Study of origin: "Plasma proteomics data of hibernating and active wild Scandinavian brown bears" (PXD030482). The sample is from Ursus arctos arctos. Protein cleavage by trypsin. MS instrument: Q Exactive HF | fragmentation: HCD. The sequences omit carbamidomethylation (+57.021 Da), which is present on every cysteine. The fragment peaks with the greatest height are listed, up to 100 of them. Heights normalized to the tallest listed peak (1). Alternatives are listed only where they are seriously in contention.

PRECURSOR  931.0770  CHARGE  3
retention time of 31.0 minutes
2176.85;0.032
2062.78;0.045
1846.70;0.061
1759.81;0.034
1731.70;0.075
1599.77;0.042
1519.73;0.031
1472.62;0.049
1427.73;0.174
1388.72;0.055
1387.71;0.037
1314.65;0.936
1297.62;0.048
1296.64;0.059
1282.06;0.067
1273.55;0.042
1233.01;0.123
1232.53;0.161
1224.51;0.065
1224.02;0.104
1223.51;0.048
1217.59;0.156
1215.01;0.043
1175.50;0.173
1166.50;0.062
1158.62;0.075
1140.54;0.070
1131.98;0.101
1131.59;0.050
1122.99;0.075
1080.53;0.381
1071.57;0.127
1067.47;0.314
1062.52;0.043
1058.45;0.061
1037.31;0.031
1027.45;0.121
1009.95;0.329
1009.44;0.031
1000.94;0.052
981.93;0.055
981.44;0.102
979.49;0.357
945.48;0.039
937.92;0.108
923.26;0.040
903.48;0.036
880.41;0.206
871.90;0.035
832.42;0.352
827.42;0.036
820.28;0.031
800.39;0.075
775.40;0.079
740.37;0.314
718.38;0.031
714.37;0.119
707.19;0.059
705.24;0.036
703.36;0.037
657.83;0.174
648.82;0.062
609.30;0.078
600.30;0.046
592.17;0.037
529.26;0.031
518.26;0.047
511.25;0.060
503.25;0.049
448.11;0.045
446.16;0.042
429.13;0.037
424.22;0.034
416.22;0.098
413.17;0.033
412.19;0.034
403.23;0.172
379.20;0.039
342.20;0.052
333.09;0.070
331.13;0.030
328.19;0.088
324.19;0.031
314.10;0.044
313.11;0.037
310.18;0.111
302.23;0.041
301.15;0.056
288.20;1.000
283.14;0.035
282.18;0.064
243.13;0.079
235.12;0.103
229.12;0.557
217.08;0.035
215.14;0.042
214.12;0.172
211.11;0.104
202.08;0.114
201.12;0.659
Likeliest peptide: EVVNSEDGSDCGDLPHTFGGSLDDIR
Chance of being right: 0.99
PTMs: only the fixed ones
Chemical formula: C114H175N33O47S
Calculated mass: 2790.2039 Da
Precursor mass error: +1.9 ppm
Cleavages seen: 21 of 25
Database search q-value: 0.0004
Precursor neutral mass: 2790.209 Da
Ion assignments: 288.20: y2, 1314.65: y12, 201.12: a2, 229.12: b2, 1080.53: y10, 979.49: y9, 832.42: y8, 1009.95: y19(2+), 1067.47: y20(2+), 880.41: y16(2+), 657.83: y12(2+), 1427.73: y13, 1175.50: y22(2+), 403.23: y3, 214.12: internal VN, 1232.53: y23(2+), 1217.59: y11, 714.37: y13(2+), 202.08: internal NS, 310.18: b3-H2O, 937.92: y17(2+), 211.11: b2-H2O, 235.12: internal PH, 981.44: y18(2+), 1131.98: y21(2+), 328.19: b3, 775.40: y7, 609.30: y11(2+), 1122.99: y21-H2O(2+), 800.39: y15(2+), 333.09: internal DCG, 1282.06: y24(2+), 1166.50: y22-H2O(2+), 648.82: y12-H2O(2+), 1058.45: y20-H2O(2+), 511.25: b5-H2O, 1296.64: y12-H2O, 301.15: internal VNS, 1000.94: y19-H2O(2+), 1297.62: y12-NH3, 1223.51: y23-H2O(2+), 518.26: y4, 600.30: y11-H2O(2+), 448.11: internal DCGD, 1062.52: y10-H2O, 1599.77: y15, 1273.55: y24-NH3(2+), 379.20: y7-H2O(2+), 313.11: internal NSE-H2O, 217.08: internal SE, 871.90: y16-NH3(2+), 283.14: internal VNS-H2O, 1759.81: y16, 424.22: b4-H2O, 718.38: y6, 529.26: b5, 331.13: internal NSE